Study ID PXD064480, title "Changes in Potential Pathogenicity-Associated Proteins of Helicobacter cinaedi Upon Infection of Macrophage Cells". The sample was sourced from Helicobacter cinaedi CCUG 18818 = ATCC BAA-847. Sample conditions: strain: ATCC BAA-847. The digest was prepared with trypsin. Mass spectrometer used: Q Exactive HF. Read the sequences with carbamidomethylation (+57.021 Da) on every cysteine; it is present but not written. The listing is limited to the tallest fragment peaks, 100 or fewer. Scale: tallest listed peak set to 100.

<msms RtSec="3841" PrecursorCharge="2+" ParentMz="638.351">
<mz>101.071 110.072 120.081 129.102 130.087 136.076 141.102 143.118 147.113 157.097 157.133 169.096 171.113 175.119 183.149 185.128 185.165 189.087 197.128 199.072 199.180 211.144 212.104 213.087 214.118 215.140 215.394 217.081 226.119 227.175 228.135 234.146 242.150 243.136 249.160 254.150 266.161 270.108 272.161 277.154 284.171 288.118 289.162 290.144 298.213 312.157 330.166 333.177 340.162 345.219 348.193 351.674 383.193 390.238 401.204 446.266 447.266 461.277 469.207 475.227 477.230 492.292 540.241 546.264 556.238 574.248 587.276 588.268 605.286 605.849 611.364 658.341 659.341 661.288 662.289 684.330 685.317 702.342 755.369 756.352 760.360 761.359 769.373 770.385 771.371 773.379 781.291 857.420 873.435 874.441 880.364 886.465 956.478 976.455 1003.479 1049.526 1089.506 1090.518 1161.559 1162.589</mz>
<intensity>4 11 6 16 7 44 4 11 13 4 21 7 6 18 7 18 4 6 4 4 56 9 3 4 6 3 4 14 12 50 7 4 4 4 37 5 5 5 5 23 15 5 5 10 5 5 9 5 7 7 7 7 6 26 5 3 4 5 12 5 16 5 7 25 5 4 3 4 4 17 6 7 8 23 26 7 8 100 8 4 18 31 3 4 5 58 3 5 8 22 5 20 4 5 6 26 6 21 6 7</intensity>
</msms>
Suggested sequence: ILYIAPQNESK (prob. 99%)
Molecular formula: C58H94N14O18
Calculated monoisotopic mass: 1274.6871 Da
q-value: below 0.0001
Order not fixed by the main ion series: N8-E9
Ions assigned:
  101.07 immonium Q
  129.10 y1-H2O
  130.09 y1-NH3
  136.08 immonium Y
  141.10 internal AP-CO
  147.11 y1
  157.13 internal IA-CO
  169.10 internal AP
  185.13 internal IA
  189.09 internal ES-CO
  199.07 internal ES-H2O
  199.18 a2
  217.08 internal ES
  226.12 internal PQ
  227.18 b2
  234.15 y2
  249.16 internal LY-CO
  277.15 internal LY
  340.16 internal PQN
  348.19 internal YIA
  351.67 y6++
  390.24 b3
  461.28 internal LYIA
  469.21 internal PQNE
  477.23 y4
  556.24 internal PQNES
  587.28 y5-H2O
  605.29 y5
  684.33 y6-H2O
  685.32 y6-NH3
  702.34 y6
  755.37 y7-H2O
  756.35 y7-NH3
  773.38 y7
  886.47 y8
  1049.53 y9